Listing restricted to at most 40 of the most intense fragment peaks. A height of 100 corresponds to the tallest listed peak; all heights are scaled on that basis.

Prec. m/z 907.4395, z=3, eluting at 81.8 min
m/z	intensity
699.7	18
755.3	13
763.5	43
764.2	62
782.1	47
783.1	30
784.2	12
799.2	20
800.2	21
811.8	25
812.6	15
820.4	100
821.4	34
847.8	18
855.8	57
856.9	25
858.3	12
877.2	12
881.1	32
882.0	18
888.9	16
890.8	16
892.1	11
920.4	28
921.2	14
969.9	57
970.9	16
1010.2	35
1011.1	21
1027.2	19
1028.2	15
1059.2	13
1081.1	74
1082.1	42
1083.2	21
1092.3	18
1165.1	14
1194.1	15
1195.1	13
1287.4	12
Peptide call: AIEDAIEWLDKNQLAEVDEFEDK (firm, 99%)
Formula: C120H182N28O44; Share of listed intensity explained: 64%; Backbone bonds with an ion: 9 of 22; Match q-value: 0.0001; Measured neutral mass: 2719.297 Da
Fragment annotation:
699.7	18	b12++
755.3	13	none
763.5	43	none
764.2	62	b13++
782.1	47	y6
783.1	30	y6 13C
784.2	12	none
799.2	20	none
800.2	21	none
811.8	25	none
812.6	15	none
820.4	100	b14++
821.4	34	none
847.8	18	none
855.8	57	b15++
856.9	25	none
858.3	12	none
877.2	12	none
881.1	32	y7
882.0	18	y7 13C
888.9	16	none
890.8	16	none
892.1	11	none
920.4	28	b16++
921.2	14	none
969.9	57	b17++
970.9	16	none
1010.2	35	y8
1011.1	21	y8 13C
1027.2	19	b18++
1028.2	15	none
1059.2	13	none
1081.1	74	y9
1082.1	42	y9 13C
1083.2	21	none
1092.3	18	b19++
1165.1	14	none
1194.1	15	y10
1195.1	13	y10 13C
1287.4	12	b22++

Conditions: Untargeted LC-MS runs of samples labelled Opuntia (prickly pear cactus), in two groups coded E and EndoR that were acquired on different occasions. Peptides were produced with trypsin as the protease. Note that fragmentation was by CID. Fragments were measured at unit resolution, so match them within 0.5 m/z.